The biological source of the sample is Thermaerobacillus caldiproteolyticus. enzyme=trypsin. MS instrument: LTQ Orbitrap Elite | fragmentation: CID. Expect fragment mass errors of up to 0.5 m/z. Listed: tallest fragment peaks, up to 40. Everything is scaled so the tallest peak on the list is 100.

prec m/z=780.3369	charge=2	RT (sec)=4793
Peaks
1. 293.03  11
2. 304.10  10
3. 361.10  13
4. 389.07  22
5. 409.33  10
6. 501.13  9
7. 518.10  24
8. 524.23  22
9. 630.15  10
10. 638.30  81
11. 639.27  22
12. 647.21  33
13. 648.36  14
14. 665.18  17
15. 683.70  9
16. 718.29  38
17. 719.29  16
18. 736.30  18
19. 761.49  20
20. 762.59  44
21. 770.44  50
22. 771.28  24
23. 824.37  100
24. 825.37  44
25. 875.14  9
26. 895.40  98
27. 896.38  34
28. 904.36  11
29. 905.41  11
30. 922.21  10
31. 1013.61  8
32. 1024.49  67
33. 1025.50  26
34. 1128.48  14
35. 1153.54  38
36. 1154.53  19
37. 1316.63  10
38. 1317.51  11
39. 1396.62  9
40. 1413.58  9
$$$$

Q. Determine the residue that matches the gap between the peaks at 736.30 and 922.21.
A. The interval measures 185.91 and matches tryptophan (W), residue mass 186.08.

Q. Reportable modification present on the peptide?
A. No modifications to list.

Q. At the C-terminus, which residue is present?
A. Lysine (K)

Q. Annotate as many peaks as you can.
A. y3 at 409.33 | y4 at 524.23 | y5 at 638.30 | y6 at 824.37 | y7 at 895.40 | y8 at 1024.49 | y9 at 1153.54 | y10 at 1316.63 | b5 at 665.18 | b6 at 736.30 | b7 at 922.21 | b11 at 1413.58 | b3-H2O at 389.07 | b4-H2O at 518.10 | b5-H2O at 647.21 | b6-H2O at 718.29 | b7-H2O at 904.36 | b7-NH3 at 905.41 | y5 M+1 at 639.27 | b5-H2O M+1 at 648.36 | b6-H2O M+1 at 719.29 | y6 M+1 at 825.37 | y7 M+1 at 896.38 | y8 M+1 at 1025.50 | y9 M+1 at 1154.53

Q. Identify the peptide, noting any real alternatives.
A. ENYEEAWNDYVK
How sure: confident
Other candidates: none in contention

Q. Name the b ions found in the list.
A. b5, b6, b7 and b11.